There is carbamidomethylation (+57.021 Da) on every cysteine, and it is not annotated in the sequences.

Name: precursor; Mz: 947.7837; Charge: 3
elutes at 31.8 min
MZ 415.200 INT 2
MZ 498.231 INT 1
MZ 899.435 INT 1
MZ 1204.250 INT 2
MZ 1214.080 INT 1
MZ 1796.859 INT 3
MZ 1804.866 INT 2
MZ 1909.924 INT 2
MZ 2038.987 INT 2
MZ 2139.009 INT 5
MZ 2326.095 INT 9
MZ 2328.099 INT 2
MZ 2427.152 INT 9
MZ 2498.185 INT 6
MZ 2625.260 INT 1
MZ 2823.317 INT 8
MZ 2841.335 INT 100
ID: SGAQATWTELPWPHEKVDGALCMEK (confidence 0.90)
Modified residues: only the fixed ones; Molecular formula: C125H189N33O39S2; Mass error: +1.1 ppm; Intensity explained: 87%; Bond coverage: 6 of 24; Taxon: Homo sapiens; Residues the ladder does not order: S1-Q4, W7-T8, P11-K25
What each peak is: b5 415.20; b6-H2O 498.23; y20^2 1214.08; y15 1796.86; y16 1909.92; y17 2038.99; y19 2326.10; y20 2427.15; y21 2498.19; precursor 2841.34

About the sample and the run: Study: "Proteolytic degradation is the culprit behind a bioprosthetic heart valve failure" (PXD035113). Organism of origin: Homo sapiens. The study asks which factors drive structural valve deterioration of bioprosthetic heart valves fixed with ethylene glycol diglycidyl ether (EGDE) instead of glutaraldehyde. Proteomes of EGDE-treated bioprosthetic valves explanted because of structural valve deterioration were compared with native aortic valves excised for calcific aortic valve disease. Proteins were cut into peptides with trypsin. Recorded on maXis.